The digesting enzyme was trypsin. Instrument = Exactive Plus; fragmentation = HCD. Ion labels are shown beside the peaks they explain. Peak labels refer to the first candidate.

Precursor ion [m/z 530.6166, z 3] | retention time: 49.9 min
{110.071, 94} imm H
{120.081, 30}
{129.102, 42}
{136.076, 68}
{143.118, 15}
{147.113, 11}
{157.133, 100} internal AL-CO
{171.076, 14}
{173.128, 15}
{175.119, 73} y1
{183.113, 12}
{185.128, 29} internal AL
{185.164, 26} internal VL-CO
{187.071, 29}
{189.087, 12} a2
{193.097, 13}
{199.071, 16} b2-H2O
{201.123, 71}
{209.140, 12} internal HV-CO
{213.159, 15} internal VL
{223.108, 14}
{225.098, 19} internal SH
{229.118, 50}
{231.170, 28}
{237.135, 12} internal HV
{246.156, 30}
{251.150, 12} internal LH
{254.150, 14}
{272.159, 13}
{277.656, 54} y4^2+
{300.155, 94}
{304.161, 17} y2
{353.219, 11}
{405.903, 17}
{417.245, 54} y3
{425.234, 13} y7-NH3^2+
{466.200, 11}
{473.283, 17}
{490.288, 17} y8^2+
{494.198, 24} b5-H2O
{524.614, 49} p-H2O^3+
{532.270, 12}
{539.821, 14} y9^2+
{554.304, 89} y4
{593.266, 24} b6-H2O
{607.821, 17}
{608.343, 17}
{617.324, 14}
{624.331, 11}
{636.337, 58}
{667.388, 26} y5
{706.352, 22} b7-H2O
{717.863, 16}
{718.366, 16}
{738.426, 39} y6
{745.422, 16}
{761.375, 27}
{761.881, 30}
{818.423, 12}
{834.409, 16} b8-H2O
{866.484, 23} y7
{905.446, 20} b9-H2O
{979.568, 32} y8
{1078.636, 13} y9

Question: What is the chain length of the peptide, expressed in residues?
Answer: The peptide is 14 residues long.

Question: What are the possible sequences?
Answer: {"ESASHVLQALHLER": "99%"}

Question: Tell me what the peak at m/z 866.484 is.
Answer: You are looking at y7 at m/z 866.484, which corresponds to the last 7 residues (QALHLER), charge 1+.

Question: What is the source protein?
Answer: Aminotransferase, class V (Moth_0199, Q2RM05), residues 332 to 345 (shared; other genes: 2).

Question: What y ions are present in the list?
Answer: y1, y2, y3, y4, y5, y6, y7, y8 and y9.